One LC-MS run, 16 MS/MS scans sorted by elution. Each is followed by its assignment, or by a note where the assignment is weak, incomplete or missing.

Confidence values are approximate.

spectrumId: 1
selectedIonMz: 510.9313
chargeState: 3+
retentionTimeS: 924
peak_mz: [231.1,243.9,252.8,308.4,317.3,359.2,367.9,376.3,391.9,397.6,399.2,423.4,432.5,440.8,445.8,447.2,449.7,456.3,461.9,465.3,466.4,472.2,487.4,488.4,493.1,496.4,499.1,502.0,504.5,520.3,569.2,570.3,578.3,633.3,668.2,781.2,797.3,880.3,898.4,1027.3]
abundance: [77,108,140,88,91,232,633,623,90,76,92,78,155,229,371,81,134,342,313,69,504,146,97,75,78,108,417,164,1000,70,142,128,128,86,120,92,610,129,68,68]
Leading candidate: [TMT6plex]-GS[Phospho]TIETEQK[TMT6plex] [0.70]; else [TMT6plex]-GST[Phospho]IETEQK[TMT6plex] [0.30]
Taxon: Homo sapiens
Neutral mass: 1529.772 Da
Labelled peaks, taking the likeliest candidate: {"y2 2+": 252.8, "y3 2+": 317.3, "y4 2+": 367.9, "y1": 376.3, "b5 2+": 399.2, "y5-H2O 2+": 423.4, "y5 2+": 432.5, "b6-H2O 2+": 440.8, "b6 2+": 449.7, "b7-H3PO4 2+": 465.3, "y2-NH3": 487.4, "y2": 504.5, "b8-H2O 2+": 569.2, "b8 2+": 578.3, "y3": 633.3, "b4": 668.2, "b5": 797.3, "b6-H2O": 880.3, "b6": 898.4, "b7": 1027.3}

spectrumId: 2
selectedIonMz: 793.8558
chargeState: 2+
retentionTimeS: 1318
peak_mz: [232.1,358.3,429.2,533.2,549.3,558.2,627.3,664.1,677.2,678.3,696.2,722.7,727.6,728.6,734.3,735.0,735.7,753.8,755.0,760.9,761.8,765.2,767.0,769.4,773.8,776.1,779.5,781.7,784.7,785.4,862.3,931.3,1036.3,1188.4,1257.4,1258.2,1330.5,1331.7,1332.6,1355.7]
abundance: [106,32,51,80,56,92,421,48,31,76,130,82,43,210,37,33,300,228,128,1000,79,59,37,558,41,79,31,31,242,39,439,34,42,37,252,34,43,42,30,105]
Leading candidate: [TMT6plex]-AGAES[Phospho]PTMSVDGR [0.99]
Modifications: a TMT 6/10/11-plex tag on the N-terminus and phosphorylation on S5
Calculated monoisotopic mass: 1585.7010 Da
Mass error: -2.5 ppm
Taxon: Homo sapiens
Neutral mass: 1585.697 Da
Labelled peaks: {"y2": 232.1, "b2": 358.3, "y5": 533.2, "b4": 558.2, "b5-H3PO4": 627.3, "y6": 664.1, "y7": 765.2, "prec-H2O 2+": 784.7, "y8": 862.3, "y9-H3PO4": 931.3, "b8-H2O": 1036.3, "y12-H3PO4": 1188.4, "b11-H3PO4": 1257.4, "b11": 1355.7}

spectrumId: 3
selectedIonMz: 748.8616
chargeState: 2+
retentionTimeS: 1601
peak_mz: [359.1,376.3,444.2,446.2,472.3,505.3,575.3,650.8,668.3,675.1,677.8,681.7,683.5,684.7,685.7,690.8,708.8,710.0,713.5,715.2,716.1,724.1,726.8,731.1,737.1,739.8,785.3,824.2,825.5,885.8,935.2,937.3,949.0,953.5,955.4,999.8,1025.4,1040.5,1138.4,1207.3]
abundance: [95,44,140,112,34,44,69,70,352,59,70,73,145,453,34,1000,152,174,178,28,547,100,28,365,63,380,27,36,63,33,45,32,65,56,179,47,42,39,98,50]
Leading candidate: [TMT6plex]-TDESS[Phospho]PVLSPR [0.80]; else [TMT6plex]-TDES[Phospho]SPVLSPR [0.20]
Taxon: Homo sapiens
Neutral mass: 1495.709 Da
Labelled peaks, taking the likeliest candidate: {"y3": 359.1, "b2": 446.2, "y4": 472.3, "b3": 575.3, "y6": 668.3, "prec-H2O 2+": 739.8, "y9-H3PO4": 953.5, "b7": 1025.4, "b8-H3PO4": 1040.5, "b8": 1138.4}

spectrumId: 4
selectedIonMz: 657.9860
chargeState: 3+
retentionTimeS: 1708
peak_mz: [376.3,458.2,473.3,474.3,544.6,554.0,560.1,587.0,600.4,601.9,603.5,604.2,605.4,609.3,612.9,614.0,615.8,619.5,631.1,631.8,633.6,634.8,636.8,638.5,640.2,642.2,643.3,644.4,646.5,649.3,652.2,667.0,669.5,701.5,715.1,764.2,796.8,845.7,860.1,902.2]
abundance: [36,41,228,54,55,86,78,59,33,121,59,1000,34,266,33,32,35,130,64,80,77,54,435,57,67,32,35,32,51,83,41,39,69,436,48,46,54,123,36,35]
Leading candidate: [TMT6plex]-LDESM[Oxidation]ERPES[Phospho]PK[TMT6plex] [0.95]
Modifications: a TMT 6/10/11-plex tag on the N-terminus, oxidation on M5, phosphorylation on S10 and a TMT 6/10/11-plex tag on K12
Calculated monoisotopic mass: 1970.9426 Da
Mass error: -3.3 ppm
Taxon: Homo sapiens
Neutral mass: 1970.936 Da
Labelled peaks: {"y1": 376.3, "b2": 458.2, "y2": 473.3, "y2 isotope": 474.3, "b7 2+": 554.0, "y3": 640.2, "b10-H3PO4 2+": 701.5}

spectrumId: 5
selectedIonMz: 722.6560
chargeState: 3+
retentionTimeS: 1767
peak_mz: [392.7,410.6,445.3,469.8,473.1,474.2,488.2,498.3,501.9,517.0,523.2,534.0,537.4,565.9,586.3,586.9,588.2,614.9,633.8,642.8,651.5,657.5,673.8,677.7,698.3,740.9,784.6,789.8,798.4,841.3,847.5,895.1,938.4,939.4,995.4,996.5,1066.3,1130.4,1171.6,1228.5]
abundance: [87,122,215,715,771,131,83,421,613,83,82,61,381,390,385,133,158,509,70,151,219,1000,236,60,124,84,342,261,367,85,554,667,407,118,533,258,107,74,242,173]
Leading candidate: [TMT6plex]-SHS[Phospho]QAS[Phospho]LAGPGPVDPSNR [0.55]; else [TMT6plex]-S[Phospho]HSQAS[Phospho]LAGPGPVDPSNR [0.45]
Taxon: Homo sapiens
Neutral mass: 2164.946 Da
Labelled peaks, taking the likeliest candidate: {"y7 2+": 392.7, "b5 2+": 410.6, "b6-H3PO4 2+": 445.3, "y9 2+": 469.8, "y4": 473.1, "y4 isotope": 474.2, "y10 2+": 498.3, "b7-H3PO4 2+": 501.9, "b3-H3PO4": 523.2, "y11 2+": 534.0, "b8-H3PO4 2+": 537.4, "b9-H3PO4 2+": 565.9, "b8 2+": 586.3, "y5": 588.2, "b9 2+": 614.9, "b11-H3PO4 2+": 642.8, "y13 2+": 673.8, "b13-H3PO4 2+": 740.9, "b13 2+": 789.8, "b14-H3PO4 2+": 798.4, "y8": 841.3, "b14 2+": 847.5, "y9": 938.4, "y10": 995.4, "y11": 1066.3, "b9-H3PO4": 1130.4, "b9": 1228.5}

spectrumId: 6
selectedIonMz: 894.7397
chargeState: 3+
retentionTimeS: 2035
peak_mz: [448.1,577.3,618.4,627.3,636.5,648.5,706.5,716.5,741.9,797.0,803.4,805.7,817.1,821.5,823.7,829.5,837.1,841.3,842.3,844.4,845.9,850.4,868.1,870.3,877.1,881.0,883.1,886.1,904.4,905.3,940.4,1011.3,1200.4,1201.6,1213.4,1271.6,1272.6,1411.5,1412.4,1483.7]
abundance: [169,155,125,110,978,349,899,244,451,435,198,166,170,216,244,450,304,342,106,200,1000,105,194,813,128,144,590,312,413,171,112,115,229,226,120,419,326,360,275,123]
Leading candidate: [TMT6plex]-DAAASASTPAQAPTSDS[Phospho]PVAEDASR [0.95]
Modifications: a TMT 6/10/11-plex tag on the N-terminus and phosphorylation on S17
Calculated monoisotopic mass: 2681.2021 Da
Mass error: -1.8 ppm
Taxon: Homo sapiens
Neutral mass: 2681.197 Da
Labelled peaks: {"y4": 448.1, "y5": 577.3, "b5-H2O or b12-H2O 2+": 627.3, "b12 2+": 636.5, "y13 2+": 706.5, "y14 2+": 741.9, "b7": 803.4, "y15 2+": 805.7, "y16 2+": 841.3, "y8": 844.4, "y17-H2O 2+": 881.0, "b8": 904.4, "b8 isotope": 905.3, "y18 2+": 940.4, "y9": 1011.3, "b11": 1200.4, "y11": 1213.4, "b12": 1271.6, "b12 isotope": 1272.6, "y13": 1411.5, "y13 isotope": 1412.4}

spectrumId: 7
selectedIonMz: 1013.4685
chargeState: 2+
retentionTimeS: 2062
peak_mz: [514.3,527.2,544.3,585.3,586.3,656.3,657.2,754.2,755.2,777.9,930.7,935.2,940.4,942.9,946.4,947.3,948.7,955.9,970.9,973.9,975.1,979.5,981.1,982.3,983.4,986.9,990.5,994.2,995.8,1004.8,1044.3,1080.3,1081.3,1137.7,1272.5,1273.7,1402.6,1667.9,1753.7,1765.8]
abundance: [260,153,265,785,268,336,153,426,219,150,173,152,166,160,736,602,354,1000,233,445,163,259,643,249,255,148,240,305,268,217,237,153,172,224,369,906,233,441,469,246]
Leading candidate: [TMT6plex]-S[Phospho]VEEPTQPGGTGLSDSR [0.90]
Modifications: a TMT 6/10/11-plex tag on the N-terminus and phosphorylation on S1
Calculated monoisotopic mass: 2024.9255 Da
Mass error: -1.5 ppm
Taxon: Homo sapiens
Neutral mass: 2024.922 Da
Labelled peaks: {"b3-H3PO4": 527.2, "b4-H3PO4": 656.3, "b4-H3PO4 isotope": 657.2, "b4": 754.2, "b4 isotope": 755.2, "y10": 946.4, "b7": 1080.3, "y13": 1272.5, "b10-H2O": 1273.7, "b16-H3PO4": 1753.7}

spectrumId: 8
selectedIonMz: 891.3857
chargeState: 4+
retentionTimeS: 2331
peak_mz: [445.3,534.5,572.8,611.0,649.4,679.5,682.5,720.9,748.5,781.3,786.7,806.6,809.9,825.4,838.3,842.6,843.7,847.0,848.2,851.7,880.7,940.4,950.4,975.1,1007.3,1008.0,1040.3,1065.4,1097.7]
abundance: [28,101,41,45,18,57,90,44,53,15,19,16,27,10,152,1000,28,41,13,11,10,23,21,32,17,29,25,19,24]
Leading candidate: [TMT6plex]-SQPPGEDS[Phospho]DTDVDDDS[Phospho]RPPGRPAEVHLER [0.55]; else [TMT6plex]-SQPPGEDSDT[Phospho]DVDDDS[Phospho]RPPGRPAEVHLER [0.15]; else [TMT6plex]-SQPPGEDS[Phospho]DT[Phospho]DVDDDSRPPGRPAEVHLER [0.15]
Taxon: Homo sapiens
Neutral mass: 3561.514 Da
Labelled peaks, taking the likeliest candidate: {"b2": 445.3, "y22-H3PO4 3+": 842.6, "b7": 940.4, "y8": 950.4, "y27 3+": 1040.3, "b28-H3PO4 3+": 1097.7}

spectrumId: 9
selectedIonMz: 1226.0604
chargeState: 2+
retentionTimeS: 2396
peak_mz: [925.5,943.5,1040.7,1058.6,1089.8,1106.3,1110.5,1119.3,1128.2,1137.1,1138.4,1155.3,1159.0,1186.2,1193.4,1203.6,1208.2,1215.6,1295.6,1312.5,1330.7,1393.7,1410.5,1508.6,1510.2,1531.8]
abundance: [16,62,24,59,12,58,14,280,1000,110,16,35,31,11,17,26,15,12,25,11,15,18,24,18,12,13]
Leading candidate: [TMT6plex]-S[Phospho]RTS[Phospho]VQTEDDQLIAGQSAR [0.20]; else [TMT6plex]-SRT[Phospho]S[Phospho]VQTEDDQLIAGQSAR [0.15]; else [TMT6plex]-S[Phospho]RT[Phospho]SVQTEDDQLIAGQSAR [0.10]
Neutral mass: 2450.106 Da
Labelled peaks, taking the likeliest candidate: {"y9": 943.5, "y10-H2O": 1040.7, "y10": 1058.6, "b9-H3PO4": 1295.6, "b10-H3PO4": 1410.5}

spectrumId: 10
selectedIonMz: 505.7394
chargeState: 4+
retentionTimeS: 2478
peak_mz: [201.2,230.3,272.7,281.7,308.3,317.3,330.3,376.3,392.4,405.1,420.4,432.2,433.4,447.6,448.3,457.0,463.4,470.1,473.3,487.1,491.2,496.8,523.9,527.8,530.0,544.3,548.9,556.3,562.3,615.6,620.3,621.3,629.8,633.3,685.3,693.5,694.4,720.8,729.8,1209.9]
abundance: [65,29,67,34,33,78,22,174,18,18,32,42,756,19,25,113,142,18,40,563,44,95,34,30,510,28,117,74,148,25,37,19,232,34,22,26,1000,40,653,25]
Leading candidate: [TMT6plex]-RDS[Phospho]DGVDGFEAEGK[TMT6plex] [0.99]
Modifications: a TMT 6/10/11-plex tag on the N-terminus, phosphorylation on S3 and a TMT 6/10/11-plex tag on K14
Calculated monoisotopic mass: 2018.9352 Da
Mass error: -3.3 ppm
Taxon: Homo sapiens
Neutral mass: 2018.928 Da
Labelled peaks: {"y3 2+": 281.7, "y4 2+": 317.3, "y1": 376.3, "y2": 433.4, "a2": 473.3, "b7 2+": 527.8, "y3-H2O": 544.3, "b8 2+": 556.3, "y3": 562.3, "b9 2+": 629.8, "y4": 633.3, "b10 2+": 694.4, "b11-H2O 2+": 720.8, "b11 2+": 729.8}

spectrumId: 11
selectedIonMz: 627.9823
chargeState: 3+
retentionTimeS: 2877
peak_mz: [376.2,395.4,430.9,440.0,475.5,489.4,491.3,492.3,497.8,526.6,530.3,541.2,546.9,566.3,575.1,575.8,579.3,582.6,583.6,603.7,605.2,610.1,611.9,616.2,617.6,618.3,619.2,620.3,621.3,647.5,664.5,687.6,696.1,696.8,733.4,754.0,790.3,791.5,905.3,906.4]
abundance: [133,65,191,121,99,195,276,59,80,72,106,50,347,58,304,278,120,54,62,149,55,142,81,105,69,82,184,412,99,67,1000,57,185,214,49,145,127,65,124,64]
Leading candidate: [TMT6plex]-SHSVS[Phospho]AVDGLEDK[TMT6plex] [0.65]; else [TMT6plex]-SHS[Phospho]VSAVDGLEDK[TMT6plex] [0.20]; else [TMT6plex]-S[Phospho]HSVSAVDGLEDK[TMT6plex] [0.15]
Taxon: Homo sapiens
Neutral mass: 1880.925 Da
Labelled peaks, taking the likeliest candidate: {"y1": 376.2, "b6-H2O 2+": 430.9, "b6 2+ or b7-H3PO4 2+": 440.0, "b7 2+": 489.4, "y2": 491.3, "y2 isotope": 492.3, "b8-H3PO4 2+": 497.8, "b3": 541.2, "b8 2+": 546.9, "b9-H2O 2+": 566.3, "b9 2+": 575.1, "y3": 620.3, "y3 isotope": 621.3, "b11-H3PO4 2+": 647.5, "b11 2+": 696.8, "y4": 733.4, "b12 2+": 754.0, "y5": 790.3, "y5 isotope": 791.5, "y6": 905.3, "y6 isotope": 906.4}

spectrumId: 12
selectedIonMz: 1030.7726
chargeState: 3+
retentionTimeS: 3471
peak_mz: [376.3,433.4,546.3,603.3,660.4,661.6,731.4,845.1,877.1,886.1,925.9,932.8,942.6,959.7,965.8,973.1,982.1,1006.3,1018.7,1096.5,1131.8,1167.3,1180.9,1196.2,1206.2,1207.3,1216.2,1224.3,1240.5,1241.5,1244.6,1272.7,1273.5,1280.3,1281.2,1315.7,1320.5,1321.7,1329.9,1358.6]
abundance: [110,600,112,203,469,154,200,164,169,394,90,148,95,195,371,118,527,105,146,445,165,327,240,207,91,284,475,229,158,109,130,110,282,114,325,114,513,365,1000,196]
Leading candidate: [TMT6plex]-ESS[Phospho]TFTDENPSETEES[Phospho]EAAGGIGK[TMT6plex] [0.10]; else [TMT6plex]-ES[Phospho]STFTDENPSETEES[Phospho]EAAGGIGK[TMT6plex] [0.10]; else [TMT6plex]-ESS[Phospho]TFTDENPS[Phospho]ETEESEAAGGIGK[TMT6plex] [0.10]; else [TMT6plex]-ES[Phospho]STFTDENPS[Phospho]ETEESEAAGGIGK[TMT6plex] [0.10]
Neutral mass: 3089.296 Da
Labelled peaks, taking the likeliest candidate: {"y1": 376.3, "y2": 433.4, "y3": 546.3, "y4": 603.3, "y5": 660.4, "y6": 731.4, "y15 2+": 886.1, "b14 2+": 932.8, "b18-H3PO4 2+": 1131.8, "b19-H3PO4 2+": 1167.3, "b19 2+": 1216.2, "b21-H3PO4 2+": 1224.3, "b20 2+": 1244.6, "b21 2+": 1273.5, "b9": 1320.5, "b9 isotope": 1321.7, "b22 2+": 1329.9}

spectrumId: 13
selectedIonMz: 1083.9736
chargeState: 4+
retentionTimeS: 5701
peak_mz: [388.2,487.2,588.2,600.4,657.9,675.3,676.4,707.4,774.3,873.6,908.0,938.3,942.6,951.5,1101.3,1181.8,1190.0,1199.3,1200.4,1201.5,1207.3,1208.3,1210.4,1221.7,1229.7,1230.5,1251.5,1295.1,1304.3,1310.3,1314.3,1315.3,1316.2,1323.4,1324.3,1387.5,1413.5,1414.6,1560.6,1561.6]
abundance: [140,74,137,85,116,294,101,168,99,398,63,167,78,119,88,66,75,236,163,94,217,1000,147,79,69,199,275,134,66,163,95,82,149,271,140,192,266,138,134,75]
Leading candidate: [TMT6plex]-ENDS[Phospho]SEEVDVFQGSSPVDDIPQEETEEEEVSTVNVR [0.45]; else [TMT6plex]-ENDSS[Phospho]EEVDVFQGSSPVDDIPQEETEEEEVSTVNVR [0.45]
Taxon: Homo sapiens
Neutral mass: 4331.865 Da
Labelled peaks, taking the likeliest candidate: {"y3": 388.2, "y4": 487.2, "y5 or b3": 588.2, "b8 2+": 600.4, "y6": 675.3, "y6 isotope": 676.4, "b10 2+": 707.4, "y7": 774.3, "b13 2+": 873.6, "b8-H3PO4": 1101.3, "b8": 1199.3, "b8 isotope": 1200.4, "y21 2+": 1207.3, "b21-H3PO4 2+": 1229.7, "b20 2+": 1230.5, "y22 2+": 1251.5, "b9 or y24-H2O 2+": 1314.3, "y24 2+": 1323.4, "y25 2+": 1387.5, "b10": 1413.5, "b10 isotope": 1414.6, "b11": 1560.6, "b11 isotope": 1561.6}

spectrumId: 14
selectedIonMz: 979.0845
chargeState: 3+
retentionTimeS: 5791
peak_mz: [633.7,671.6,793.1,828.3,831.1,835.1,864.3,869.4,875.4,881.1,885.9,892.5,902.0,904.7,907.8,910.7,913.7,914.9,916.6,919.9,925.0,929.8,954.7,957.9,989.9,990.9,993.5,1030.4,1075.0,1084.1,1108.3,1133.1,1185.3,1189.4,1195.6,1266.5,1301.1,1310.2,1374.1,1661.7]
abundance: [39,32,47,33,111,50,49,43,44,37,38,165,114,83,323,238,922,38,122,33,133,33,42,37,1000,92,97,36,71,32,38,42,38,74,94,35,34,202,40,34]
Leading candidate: [TMT6plex]-FGTEEAEDGTS[Phospho]DLDEDEDLQIQVA [0.85]
Modifications: a TMT 6/10/11-plex tag on the N-terminus and phosphorylation on S11
Calculated monoisotopic mass: 2934.2382 Da
Mass error: -2.2 ppm
Taxon: Homo sapiens
Neutral mass: 2934.232 Da
Labelled peaks: {"b5": 793.1, "b13 2+": 831.1, "b6": 864.3, "b15-H3PO4 2+": 904.7, "b7": 993.5, "y9": 1030.4, "b18-H3PO4 2+": 1084.1, "b8": 1108.3, "b18 2+": 1133.1, "b19 2+": 1189.4, "b10": 1266.5, "b21-H2O 2+": 1301.1, "b21 2+": 1310.2, "b22 2+": 1374.1, "b13": 1661.7}

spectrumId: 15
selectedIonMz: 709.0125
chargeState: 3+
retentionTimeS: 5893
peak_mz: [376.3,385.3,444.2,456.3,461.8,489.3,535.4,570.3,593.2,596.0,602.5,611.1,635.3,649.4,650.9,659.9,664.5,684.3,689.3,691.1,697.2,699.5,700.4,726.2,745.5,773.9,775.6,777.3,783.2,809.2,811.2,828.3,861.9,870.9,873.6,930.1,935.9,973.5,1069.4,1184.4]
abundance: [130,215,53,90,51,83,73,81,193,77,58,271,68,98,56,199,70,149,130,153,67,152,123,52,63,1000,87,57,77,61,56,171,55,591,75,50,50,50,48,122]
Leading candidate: [TMT6plex]-SS[Phospho]LETLEDIEENAPLR [0.75]; else [TMT6plex]-S[Phospho]SLETLEDIEENAPLR [0.20]
Taxon: Homo sapiens
Neutral mass: 2124.016 Da
Labelled peaks, taking the likeliest candidate: {"y3": 385.3, "y4": 456.3, "y5": 570.3, "y10 2+ or b8 2+": 593.2, "b9 2+": 649.4, "y6": 699.5, "b4": 726.2, "y7": 828.3, "b13-H2O 2+": 861.9, "b13 2+": 870.9, "b7": 1069.4, "b8": 1184.4}

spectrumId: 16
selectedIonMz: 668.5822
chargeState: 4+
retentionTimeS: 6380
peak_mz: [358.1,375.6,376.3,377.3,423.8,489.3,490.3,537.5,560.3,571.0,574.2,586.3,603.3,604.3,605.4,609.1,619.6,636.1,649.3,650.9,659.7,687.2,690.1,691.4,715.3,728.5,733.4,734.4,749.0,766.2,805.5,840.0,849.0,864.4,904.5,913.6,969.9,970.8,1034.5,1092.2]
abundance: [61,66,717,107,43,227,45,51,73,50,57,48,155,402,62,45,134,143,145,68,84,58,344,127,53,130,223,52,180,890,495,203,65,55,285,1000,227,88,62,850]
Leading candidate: [TMT6plex]-RNDDIS[Phospho]ELEDLSELEDLK[TMT6plex] [0.95]
Modifications: a TMT 6/10/11-plex tag on the N-terminus, phosphorylation on S6 and a TMT 6/10/11-plex tag on K18
Calculated monoisotopic mass: 2670.3043 Da
Mass error: -1.7 ppm
Taxon: Homo sapiens
Neutral mass: 2670.300 Da
Labelled peaks: {"y1": 376.3, "y1 isotope": 377.3, "y5 2+": 423.8, "y2": 489.3, "y2 isotope": 490.3, "y3-H2O": 586.3, "y3": 604.3, "y3 isotope": 605.4, "b9 2+": 691.4, "y4-H2O": 715.3, "y4": 733.4, "y4 isotope": 734.4, "b10 2+": 749.0, "b11 2+": 805.5, "b12-H2O 2+": 840.0, "b12 2+": 849.0, "b13-H3PO4 2+": 864.4, "b13-H2O 2+": 904.5, "b13 2+": 913.6, "b14 2+": 969.9, "b15 2+": 1034.5, "b16 2+": 1092.2}

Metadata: Origin (species): Homo sapiens. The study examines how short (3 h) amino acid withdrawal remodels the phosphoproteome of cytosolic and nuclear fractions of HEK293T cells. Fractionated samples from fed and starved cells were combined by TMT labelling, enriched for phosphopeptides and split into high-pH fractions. Recorded for this sample: strain: HEK293T; material: cells; extract: phosphopeptide enrichment (Fe-NTA); fraction: 2. The sample was digested using trypsin. Instrument used: Orbitrap Fusion Lumos. Fragmentation used: CID. Expect fragment mass errors of up to 0.5 m/z.